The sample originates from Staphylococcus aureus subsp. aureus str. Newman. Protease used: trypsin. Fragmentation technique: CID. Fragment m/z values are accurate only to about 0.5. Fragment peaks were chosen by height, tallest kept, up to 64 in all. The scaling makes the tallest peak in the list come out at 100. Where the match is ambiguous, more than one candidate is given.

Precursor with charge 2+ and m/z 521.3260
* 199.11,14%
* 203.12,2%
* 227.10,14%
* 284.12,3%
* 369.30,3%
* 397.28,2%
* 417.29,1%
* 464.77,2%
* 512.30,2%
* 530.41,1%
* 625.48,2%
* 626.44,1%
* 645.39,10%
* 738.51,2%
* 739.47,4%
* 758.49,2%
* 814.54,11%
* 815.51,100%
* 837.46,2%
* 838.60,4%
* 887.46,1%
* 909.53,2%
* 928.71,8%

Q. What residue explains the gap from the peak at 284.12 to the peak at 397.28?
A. Measured gap 113.16 versus residue mass 113.08: a match to leucine or isoleucine (L/I).

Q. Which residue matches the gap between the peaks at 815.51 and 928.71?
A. Measured gap 113.20 versus residue mass 113.08: a match to leucine or isoleucine (L/I).

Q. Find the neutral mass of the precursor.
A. 1040.637 Da, from (m/z − 1.00728) × 2.

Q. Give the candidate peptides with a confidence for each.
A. ILGIDLYVK(+8) (0.99)

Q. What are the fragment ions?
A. 417.29 -> y3 | 645.39 -> y5 | 758.49 -> y6 | 815.51 -> y7 | 928.71 -> y8 | 464.77 -> y8(2+) | 227.10 -> b2 | 284.12 -> b3 | 397.28 -> b4 | 625.48 -> b6 | 887.46 -> b8 | 199.11 -> a2 | 369.30 -> a4